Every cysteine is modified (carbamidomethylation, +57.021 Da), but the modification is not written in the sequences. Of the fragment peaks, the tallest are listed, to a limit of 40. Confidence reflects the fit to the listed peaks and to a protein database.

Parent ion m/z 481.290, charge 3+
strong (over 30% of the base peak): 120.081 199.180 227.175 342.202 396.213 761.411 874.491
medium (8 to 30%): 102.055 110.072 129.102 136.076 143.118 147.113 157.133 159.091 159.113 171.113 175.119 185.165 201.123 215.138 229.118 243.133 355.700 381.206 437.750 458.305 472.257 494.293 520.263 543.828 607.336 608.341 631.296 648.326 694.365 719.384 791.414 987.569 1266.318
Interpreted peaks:
imm(E) 102.055
y1 175.119
a2 199.180
internal EV-28 201.123
internal LE-28 215.138
b2 227.175
internal EV 229.118
internal LE 243.133
internal LEV 342.202
y6(2+) 381.206
y7(2+) 437.750
y8(2+) 494.293
y4 520.263
y9(2+) 543.828
y10(2+) 608.341
y5-17 631.296
y5 648.326
y6 761.411
y7 874.491
y8 987.569
Best match: LLEVIILQCKGR
Est. probability: 99%
Chemical formula: C64H116N18O17S
Backbone bonds with an ion: 8 of 11
Residues the ladder does not order: C9-G11

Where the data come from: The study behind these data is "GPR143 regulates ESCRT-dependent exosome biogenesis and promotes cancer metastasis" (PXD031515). Sampled organism(s): Homo sapiens. The study asks how the atypical GPCR GPR143 controls ESCRT-dependent exosome biogenesis and exosome cargo in cancer cells. Proteins from either purified exosomes or GPR143-FLAG immunoprecipitates were separated by SDS gel, sliced and analysed by LC-MS/MS. The runs appear to compare GPR143-overexpressing samples (O) with vector controls (V), two samples each cut into nine gel slices. For these measurements the instrument was Q Exactive.